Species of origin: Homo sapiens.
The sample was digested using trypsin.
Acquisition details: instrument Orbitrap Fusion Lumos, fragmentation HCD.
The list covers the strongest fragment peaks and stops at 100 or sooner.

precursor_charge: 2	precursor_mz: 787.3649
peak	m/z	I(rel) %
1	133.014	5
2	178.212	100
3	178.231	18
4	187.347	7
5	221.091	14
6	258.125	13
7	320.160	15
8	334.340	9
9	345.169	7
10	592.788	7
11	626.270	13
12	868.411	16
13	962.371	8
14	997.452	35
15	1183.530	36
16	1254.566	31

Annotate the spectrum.
y4 = 626.27, y5 = 868.41, y6 = 997.45, y7 = 1183.53, y8 = 1254.57, b2 = 221.09, b3 = 320.16, int AW = 258.13

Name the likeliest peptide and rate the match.
#1 YGVAWEK(+114.04)YC(+57.02)QR, high

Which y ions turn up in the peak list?
y4, y5, y6, y7 and y8.